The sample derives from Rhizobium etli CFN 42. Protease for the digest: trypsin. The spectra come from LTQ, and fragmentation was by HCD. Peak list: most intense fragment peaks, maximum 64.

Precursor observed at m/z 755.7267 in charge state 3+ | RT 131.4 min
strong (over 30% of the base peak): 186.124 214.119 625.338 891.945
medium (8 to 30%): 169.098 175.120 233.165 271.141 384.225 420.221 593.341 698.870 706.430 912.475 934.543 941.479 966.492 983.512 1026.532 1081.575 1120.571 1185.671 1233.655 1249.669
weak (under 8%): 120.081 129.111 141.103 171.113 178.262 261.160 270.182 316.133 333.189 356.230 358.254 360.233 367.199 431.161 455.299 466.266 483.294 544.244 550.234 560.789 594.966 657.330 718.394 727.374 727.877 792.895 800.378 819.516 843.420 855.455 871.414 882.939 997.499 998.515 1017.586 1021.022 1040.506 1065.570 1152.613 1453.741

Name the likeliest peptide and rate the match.
NVGLVPTMGYLHAGHMELVAR
Chance of being right: 99%
Other contenders: none

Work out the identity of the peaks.
171.11: int GL; 175.12: y1; 186.12: a2; 214.12: b2; 270.18: int VGL; 271.14: b3; 356.23: a4; 367.20: b4-NH3; 384.23: b4; 455.30: a5; 466.27: b5-NH3; 483.29: b5; 550.23: int PTMGY; 560.79: y10++; 718.39: y6; 727.37: y13++; 727.88: y13++ 13C; 792.90: y14++; 843.42: y15++; 855.46: y7; 882.94: y16-H2O++; 891.95: y16++; 912.48: y8; 941.48: y17++; 966.49: y9-NH3; 983.51: y9; 1026.53: y19++; 1120.57: y10; 1233.66: y11; 1453.74: y13